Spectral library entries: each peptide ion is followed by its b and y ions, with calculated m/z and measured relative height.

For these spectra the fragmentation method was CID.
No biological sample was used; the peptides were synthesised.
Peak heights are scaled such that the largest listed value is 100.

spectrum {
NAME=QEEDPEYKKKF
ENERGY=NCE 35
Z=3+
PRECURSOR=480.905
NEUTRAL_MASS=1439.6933
| mass/charge | height (%) | Ion |
| ---: | ---: | ---: |
| 470.269 | 100 | y7++ |
| 592.303 | 19 | y9++ |
| 527.782 | 12 | y8++ |
| 357.221 | 10 | y5++ |
| 502.178 | 8 | b4+ |
| 713.434 | 2 | y5+ |
| 421.742 | 1 | y6++ |
| 422.276 | 1 | y3+ |
| 294.181 | 1 | y2+ |
| 656.825 | 1 | y10++ |
| 166.086 | 1 | y1+ |
| 510.219 | 1 | b8++ |
| 258.108 | 1 | b2+ |
| 728.273 | 1 | b6+ |
| 275.689 | 1 | y4++ |
| 550.371 | 1 | y4+ |
| 599.231 | 1 | b5+ |
| 939.530 | 1 | y7+ |
| 891.337 | 1 | b7+ |
| 842.477 | 1 | y6+ |
| 147.594 | 1 | y2++ |
| 1019.432 | 1 | b8+ |
}

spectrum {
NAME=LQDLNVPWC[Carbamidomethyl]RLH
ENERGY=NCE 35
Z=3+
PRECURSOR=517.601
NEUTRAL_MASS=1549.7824
| mass/charge | height (%) | Ion |
| ---: | ---: | ---: |
| 655.327 | 100 | y10++ |
| 434.716 | 12 | y6++ |
| 719.356 | 11 | y11++ |
| 242.150 | 9 | b2+ |
| 868.425 | 8 | y6+ |
| 597.814 | 5 | y9++ |
| 541.272 | 3 | y8++ |
| 357.177 | 3 | b3+ |
| 484.250 | 2 | y7++ |
| 585.293 | 2 | y4+ |
| 683.372 | 2 | b6+ |
| 584.304 | 1 | b5+ |
| 771.372 | 1 | y5+ |
| 698.364 | 1 | b11++ |
| 156.077 | 1 | y1+ |
| 470.261 | 1 | b4+ |
| 425.262 | 1 | y3+ |
| 293.150 | 1 | y4++ |
| 967.493 | 1 | y7+ |
| 641.822 | 1 | b10++ |
| 386.190 | 1 | y5++ |
| 780.425 | 1 | b7+ |
| 269.161 | 1 | y2+ |
| 1282.636 | 1 | b10+ |
| 1081.536 | 1 | y8+ |
| 966.504 | 1 | b8+ |
| 213.135 | 1 | y3++ |
| 1126.535 | 1 | b9+ |
}

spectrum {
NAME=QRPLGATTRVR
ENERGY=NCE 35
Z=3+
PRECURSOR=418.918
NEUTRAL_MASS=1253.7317
| mass/charge | height (%) | Ion |
| ---: | ---: | ---: |
| 413.233 | 100 | b8++ |
| 485.793 | 47 | y9++ |
| 491.283 | 13 | b9++ |
| 380.725 | 10 | y7++ |
| 540.817 | 7 | b10++ |
| 175.119 | 6 | y1+ |
| 285.167 | 4 | b2+ |
| 623.362 | 4 | b6+ |
| 437.267 | 4 | y8++ |
| 552.325 | 4 | b5+ |
| 531.336 | 2 | y4+ |
| 274.187 | 2 | y2+ |
| 316.696 | 2 | y5++ |
| 266.172 | 2 | y4++ |
| 495.304 | 1 | b4+ |
| 352.214 | 1 | y6++ |
| 276.666 | 1 | b5++ |
| 312.185 | 1 | b6++ |
| 632.384 | 1 | y5+ |
| 382.220 | 1 | b3+ |
| 760.442 | 1 | y7+ |
| 724.410 | 1 | b7+ |
| 430.288 | 1 | y3+ |
| 215.648 | 1 | y3++ |
| 703.421 | 1 | y6+ |
| 873.526 | 1 | y8+ |
| 825.458 | 1 | b8+ |
| 143.087 | 1 | b2++ |
| 1080.627 | 1 | b10+ |
}

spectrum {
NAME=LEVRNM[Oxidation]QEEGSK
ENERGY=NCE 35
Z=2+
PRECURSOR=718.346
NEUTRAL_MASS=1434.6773
| mass/charge | height (%) | Ion |
| ---: | ---: | ---: |
| 597.283 | 100 | y10++ |
| 1145.526 | 18 | b9+ |
| 1016.483 | 17 | b8+ |
| 420.209 | 12 | y4+ |
| 291.166 | 11 | y3+ |
| 1289.579 | 7 | b11+ |
| 498.303 | 5 | b4+ |
| 887.440 | 5 | b7+ |
| 1202.547 | 5 | b10+ |
| 549.251 | 4 | y5+ |
| 938.388 | 4 | y8+ |
| 759.382 | 3 | b6+ |
| 612.346 | 3 | b5+ |
| 645.293 | 2 | b11++ |
| 824.345 | 2 | y7+ |
| 243.134 | 2 | b2+ |
| 547.748 | 2 | y9++ |
| 661.804 | 2 | y11++ |
| 234.145 | 2 | y2+ |
| 1094.490 | 1 | y9+ |
| 601.777 | 1 | b10++ |
| 342.202 | 1 | b3+ |
| 573.266 | 1 | b9++ |
| 1193.558 | 1 | y10+ |
| 508.745 | 1 | b8++ |
| 469.698 | 1 | y8++ |
| 444.224 | 1 | b7++ |
| 339.159 | 1 | y6++ |
| 380.195 | 1 | b6++ |
| 1322.600 | 1 | y11+ |
}

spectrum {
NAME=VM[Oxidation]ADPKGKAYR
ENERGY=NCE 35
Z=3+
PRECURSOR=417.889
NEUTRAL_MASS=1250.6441
| mass/charge | height (%) | Ion |
| ---: | ---: | ---: |
| 410.245 | 100 | y7++ |
| 433.175 | 26 | b4+ |
| 503.277 | 12 | y9++ |
| 247.111 | 6 | b2+ |
| 576.795 | 6 | y10++ |
| 594.336 | 3 | y5+ |
| 409.219 | 1 | y3+ |
| 318.148 | 1 | b3+ |
| 361.719 | 1 | y6++ |
| 297.672 | 1 | y5++ |
| 467.759 | 1 | y8++ |
| 358.176 | 1 | b7++ |
| 329.665 | 1 | b6++ |
| 175.119 | 1 | y1+ |
| 537.314 | 1 | y4+ |
| 338.182 | 1 | y2+ |
| 457.742 | 1 | b9++ |
| 819.484 | 1 | y7+ |
| 539.273 | 1 | b10++ |
| 658.323 | 1 | b6+ |
| 722.431 | 1 | y6+ |
| 269.161 | 1 | y4++ |
| 715.344 | 1 | b7+ |
| 205.113 | 1 | y3++ |
| 914.476 | 1 | b9+ |
| 934.510 | 1 | y8+ |
}

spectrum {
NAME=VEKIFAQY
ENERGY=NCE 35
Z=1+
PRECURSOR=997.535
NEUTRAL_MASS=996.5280
| mass/charge | height (%) | Ion |
| ---: | ---: | ---: |
| 816.461 | 100 | b7+ |
| 688.403 | 26 | b6+ |
| 769.424 | 14 | y6+ |
| 617.366 | 13 | b5+ |
| 470.297 | 12 | b4+ |
| 528.245 | 6 | y4+ |
| 641.329 | 5 | y5+ |
| 357.213 | 2 | b3+ |
| 898.467 | 2 | y7+ |
| 381.177 | 1 | y3+ |
| 310.140 | 1 | y2+ |
}

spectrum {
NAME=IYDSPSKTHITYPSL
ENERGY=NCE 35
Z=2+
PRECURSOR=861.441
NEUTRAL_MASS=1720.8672
| mass/charge | height (%) | Ion |
| ---: | ---: | ---: |
| 1406.695 | 100 | b12+ |
| 316.187 | 47 | y3+ |
| 1142.584 | 37 | b10+ |
| 1243.632 | 37 | b11+ |
| 1243.668 | 37 | y11+ |
| 479.214 | 21 | b4+ |
| 479.250 | 21 | y4+ |
| 703.851 | 18 | b12++ |
| 795.894 | 14 | b14++ |
| 752.378 | 11 | b13++ |
| 830.441 | 10 | y7+ |
| 665.854 | 9 | y12++ |
| 1029.500 | 8 | b9+ |
| 723.367 | 8 | y13++ |
| 622.320 | 7 | b11++ |
| 622.338 | 7 | y11++ |
| 804.899 | 5 | y14++ |
| 892.441 | 4 | b8+ |
| 580.298 | 4 | y5+ |
| 1445.727 | 4 | y13+ |
| 693.382 | 3 | y6+ |
| 1330.700 | 3 | y12+ |
| 515.254 | 3 | b9++ |
| 392.182 | 3 | b3+ |
| 791.393 | 3 | b7+ |
| 277.155 | 3 | b2+ |
| 1146.615 | 2 | y10+ |
| 931.488 | 2 | y8+ |
| 571.796 | 2 | b10++ |
| 1059.583 | 1 | y9+ |
| 663.298 | 1 | b6+ |
| 576.266 | 1 | b5+ |
| 573.811 | 1 | y10++ |
| 530.295 | 1 | y9++ |
| 466.248 | 1 | y8++ |
| 415.724 | 1 | y7++ |
}

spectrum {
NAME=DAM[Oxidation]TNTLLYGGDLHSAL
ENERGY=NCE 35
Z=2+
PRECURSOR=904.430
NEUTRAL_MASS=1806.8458
| mass/charge | height (%) | Ion |
| ---: | ---: | ---: |
| 769.384 | 100 | y8+ |
| 932.447 | 93 | y9+ |
| 838.883 | 70 | b16++ |
| 1045.531 | 55 | y10+ |
| 1039.476 | 35 | b9+ |
| 876.413 | 34 | b8+ |
| 846.917 | 24 | y16++ |
| 1158.615 | 20 | y11+ |
| 712.362 | 17 | y7+ |
| 811.398 | 14 | y15++ |
| 1259.663 | 12 | y12+ |
| 763.329 | 10 | b7+ |
| 803.364 | 10 | b15++ |
| 540.314 | 10 | y5+ |
| 650.245 | 9 | b6+ |
| 655.341 | 9 | y6+ |
| 1096.498 | 9 | b10+ |
| 1373.706 | 7 | y13+ |
| 1474.754 | 7 | y14+ |
| 759.848 | 6 | b14++ |
| 427.230 | 6 | y4+ |
| 1153.519 | 5 | b11+ |
| 1268.546 | 5 | b12+ |
| 737.880 | 5 | y14++ |
| 549.197 | 4 | b5+ |
| 1518.689 | 3 | b14+ |
| 1381.630 | 3 | b13+ |
| 435.154 | 3 | b4+ |
| 334.107 | 2 | b3+ |
| 687.357 | 1 | y13++ |
| 630.335 | 1 | y12++ |
| 523.269 | 1 | y10++ |
| 290.171 | 1 | y3+ |
| 385.196 | 1 | y8++ |
| 1621.789 | 1 | y15+ |
| 1676.758 | 1 | b16+ |
}

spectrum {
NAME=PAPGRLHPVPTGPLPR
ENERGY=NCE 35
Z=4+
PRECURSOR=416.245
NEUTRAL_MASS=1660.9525
| mass/charge | height (%) | Ion |
| ---: | ---: | ---: |
| 463.272 | 100 | b9++ |
| 369.219 | 99 | y7++ |
| 464.270 | 79 | b14+++ |
| 590.833 | 30 | b12++ |
| 309.184 | 24 | b9+++ |
| 482.309 | 19 | y4+ |
| 241.658 | 19 | y4++ |
| 272.172 | 17 | y2+ |
| 375.217 | 14 | b11+++ |
| 394.224 | 12 | b12+++ |
| 270.169 | 12 | y5++ |
| 365.211 | 10 | b7++ |
| 539.330 | 8 | y5+ |
| 169.097 | 8 | b2+ |
| 562.322 | 8 | b11++ |
| 385.256 | 6 | y3+ |
| 737.430 | 5 | y7+ |
| 498.628 | 4 | y14+++ |
| 426.575 | 2 | b13+++ |
| 175.119 | 1 | y1+ |
| 640.378 | 1 | y6+ |
| 729.415 | 1 | b7+ |
| 467.279 | 1 | y9++ |
| 341.535 | 1 | b10+++ |
| 511.798 | 1 | b10++ |
| 522.307 | 1 | y15+++ |
| 357.542 | 1 | y10+++ |
| 243.810 | 1 | b7+++ |
| 466.277 | 1 | y13+++ |
| 276.161 | 1 | b8+++ |
| 496.621 | 1 | b15+++ |
| 266.150 | 1 | b3+ |
| 240.140 | 1 | b5++ |
| 695.901 | 1 | b14++ |
| 925.537 | 1 | b9+ |
| 136.589 | 1 | y2++ |
| 479.272 | 1 | b5+ |
| 323.171 | 1 | b4+ |
| 193.132 | 1 | y3++ |
| 639.359 | 1 | b13++ |
| 447.270 | 1 | y12+++ |
| 747.439 | 1 | y14++ |
| 670.401 | 1 | y12++ |
| 418.753 | 1 | y8++ |
| 744.428 | 1 | b15++ |
}

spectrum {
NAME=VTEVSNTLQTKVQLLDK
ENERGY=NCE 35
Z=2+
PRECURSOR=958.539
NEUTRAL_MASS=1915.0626
| mass/charge | height (%) | Ion |
| ---: | ---: | ---: |
| 1072.636 | 100 | y9+ |
| 1185.720 | 100 | y10+ |
| 944.578 | 99 | y8+ |
| 858.481 | 90 | y15++ |
| 1487.843 | 88 | y13+ |
| 744.425 | 85 | y13++ |
| 793.959 | 83 | y14++ |
| 1300.711 | 82 | b12+ |
| 715.435 | 79 | y6+ |
| 909.004 | 69 | y16++ |
| 843.530 | 63 | y7+ |
| 1286.768 | 63 | y11+ |
| 1073.547 | 60 | b10+ |
| 1400.811 | 51 | y12+ |
| 1428.769 | 50 | b13+ |
| 488.308 | 44 | y4+ |
| 616.366 | 44 | y5+ |
| 1541.853 | 38 | b14+ |
| 844.441 | 35 | b8+ |
| 375.224 | 34 | y3+ |
| 885.486 | 32 | b16++ |
| 1654.937 | 31 | b15+ |
| 1769.964 | 31 | b16+ |
| 771.430 | 25 | b14++ |
| 700.909 | 23 | y12++ |
| 1201.642 | 19 | b11+ |
| 731.357 | 18 | b7+ |
| 330.166 | 15 | b3+ |
| 429.234 | 14 | b4+ |
| 972.500 | 14 | b9+ |
| 630.309 | 11 | b6+ |
| 1586.911 | 10 | y14+ |
| 516.266 | 5 | b5+ |
| 650.859 | 5 | b12++ |
| 593.364 | 4 | y10++ |
| 1715.954 | 3 | y15+ |
| 601.325 | 2 | b11++ |
| 1817.001 | 1 | y16+ |
}

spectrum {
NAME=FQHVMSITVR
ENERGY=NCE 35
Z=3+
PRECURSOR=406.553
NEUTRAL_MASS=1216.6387
| mass/charge | height (%) | Ion |
| ---: | ---: | ---: |
| 375.235 | 100 | y3+ |
| 575.351 | 58 | y5+ |
| 488.319 | 27 | y4+ |
| 322.155 | 21 | b5++ |
| 244.663 | 20 | y4++ |
| 274.187 | 17 | y2+ |
| 730.334 | 14 | b6+ |
| 643.302 | 12 | b5+ |
| 472.737 | 12 | b8++ |
| 413.193 | 12 | b3+ |
| 512.262 | 11 | b4+ |
| 471.763 | 10 | y8++ |
| 353.699 | 10 | y6++ |
| 535.792 | 9 | y9++ |
| 175.119 | 9 | y1+ |
| 365.671 | 9 | b6++ |
| 422.213 | 6 | b7++ |
| 276.134 | 6 | b2+ |
| 288.179 | 5 | y5++ |
| 188.121 | 4 | y3++ |
| 706.392 | 3 | y6+ |
| 522.271 | 3 | b9++ |
| 207.100 | 3 | b3++ |
| 256.634 | 2 | b4++ |
| 843.418 | 2 | b7+ |
| 944.466 | 1 | b8+ |
| 805.460 | 1 | y7+ |
}

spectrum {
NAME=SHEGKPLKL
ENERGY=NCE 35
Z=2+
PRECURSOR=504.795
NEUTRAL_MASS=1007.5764
| mass/charge | height (%) | Ion |
| ---: | ---: | ---: |
| 439.248 | 100 | b8++ |
| 225.098 | 52 | b2+ |
| 784.493 | 48 | y7+ |
| 655.450 | 26 | y6+ |
| 354.141 | 25 | b3+ |
| 461.279 | 19 | y8++ |
| 749.394 | 15 | b7+ |
| 470.334 | 15 | y4+ |
| 539.257 | 7 | b5+ |
| 260.197 | 6 | y2+ |
| 411.162 | 2 | b4+ |
| 636.310 | 2 | b6+ |
| 375.201 | 2 | b7++ |
| 598.429 | 2 | y5+ |
| 373.281 | 2 | y3+ |
| 877.489 | 1 | b8+ |
| 270.132 | 1 | b5++ |
| 921.552 | 1 | y8+ |
| 206.085 | 1 | b4++ |
}